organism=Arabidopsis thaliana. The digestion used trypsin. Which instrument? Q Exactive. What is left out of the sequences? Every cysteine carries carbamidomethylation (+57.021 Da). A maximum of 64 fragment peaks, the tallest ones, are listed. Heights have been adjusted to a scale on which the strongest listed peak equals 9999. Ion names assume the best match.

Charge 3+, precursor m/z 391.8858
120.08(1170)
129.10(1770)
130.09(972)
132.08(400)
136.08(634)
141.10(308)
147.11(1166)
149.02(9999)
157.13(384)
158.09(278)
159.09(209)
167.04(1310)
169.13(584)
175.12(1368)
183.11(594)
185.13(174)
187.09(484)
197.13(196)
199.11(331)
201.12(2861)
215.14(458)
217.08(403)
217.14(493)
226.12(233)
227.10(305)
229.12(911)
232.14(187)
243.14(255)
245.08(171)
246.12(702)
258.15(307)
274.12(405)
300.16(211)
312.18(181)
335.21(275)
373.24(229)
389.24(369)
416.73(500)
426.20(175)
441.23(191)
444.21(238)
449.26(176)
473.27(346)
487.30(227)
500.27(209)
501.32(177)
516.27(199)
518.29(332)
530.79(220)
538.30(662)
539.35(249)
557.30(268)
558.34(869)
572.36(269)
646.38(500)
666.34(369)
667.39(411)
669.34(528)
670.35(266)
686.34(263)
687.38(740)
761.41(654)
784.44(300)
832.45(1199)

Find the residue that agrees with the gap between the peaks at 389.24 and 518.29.
Subtraction gives 129.05, which matches the residue mass of glutamate (E) (129.04).

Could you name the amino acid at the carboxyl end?
The residue is lysine (K).

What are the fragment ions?
y1 at 147.11, y3 at 389.24, y4 at 518.29, y5 at 646.38, y6 at 761.41, y7 at 832.45, y7 2+ at 416.73, y8 2+ at 473.27, y9 2+ at 530.79, b2 at 229.12, y1-H2O at 129.10, y1-NH3 at 130.09, y2-H2O at 258.15, y4-H2O at 500.27, a2 at 201.12, DLA internal at 300.16, ADKE internal at 444.21

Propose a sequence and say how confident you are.
- LDLADKELEK, probability 0.99

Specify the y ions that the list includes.
y1, y3, y4, y5, y6, y7, y8 and y9.

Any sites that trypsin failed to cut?
1, located after K6.

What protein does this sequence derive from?
Proton pump-interactor 1 (PPI1, O23144), residues 96 to 105 (shared; other genes: 4).